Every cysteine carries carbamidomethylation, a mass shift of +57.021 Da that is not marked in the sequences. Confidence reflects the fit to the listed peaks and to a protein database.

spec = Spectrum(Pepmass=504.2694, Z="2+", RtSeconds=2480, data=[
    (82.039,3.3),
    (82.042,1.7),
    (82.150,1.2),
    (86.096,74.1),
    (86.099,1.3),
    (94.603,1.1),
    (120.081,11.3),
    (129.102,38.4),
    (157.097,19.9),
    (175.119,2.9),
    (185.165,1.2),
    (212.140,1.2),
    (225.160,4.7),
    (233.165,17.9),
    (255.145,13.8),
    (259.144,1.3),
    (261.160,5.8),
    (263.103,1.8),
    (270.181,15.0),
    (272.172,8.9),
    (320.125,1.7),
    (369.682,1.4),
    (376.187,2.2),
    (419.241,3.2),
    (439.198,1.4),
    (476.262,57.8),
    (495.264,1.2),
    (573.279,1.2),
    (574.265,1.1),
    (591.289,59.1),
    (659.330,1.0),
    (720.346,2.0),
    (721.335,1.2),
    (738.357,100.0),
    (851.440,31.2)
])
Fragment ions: 175.119 is y1+, 272.172 is y2+, 419.241 is y3+, 476.262 is y4+, 591.289 is y5+, 738.357 is y6+, 369.682 is y6++, 851.440 is y7+, 157.097 is b2+, 270.181 is b3+, 255.145 is y2-NH3+, 573.279 is y5-H2O+, 574.265 is y5-NH3+, 720.346 is y6-H2O+, 721.335 is y6-NH3+, 129.102 is a2+, 495.264 is parent-H2O++, 233.165 is internal IF-CO, 261.160 is internal IF, 263.103 is internal FD, 320.125 is internal FDG, 376.187 is internal IFD, 86.096 is Imm-L/I, 120.081 is Imm-F
ID: GVIFDGFPR [confident, 99%]
Formula: C48H70N12O12
Monoisotopic mass: 1006.5236 Da
Error: +0.6 ppm
Intensity explained: 96%
Bonds covered: 7 of 8
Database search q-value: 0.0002
From protein: Adenylate kinase (adk, A0A0H5B5V6)
Protein positions: 82-90
Organism: Prevotella intermedia

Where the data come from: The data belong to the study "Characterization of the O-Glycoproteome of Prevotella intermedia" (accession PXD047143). The sample is from Prevotella intermedia ATCC 25611 = DSM 20706. The proteins were cleaved with trypsin. Mass spectrometer: Orbitrap Fusion Lumos. Fragmentation method: HCD.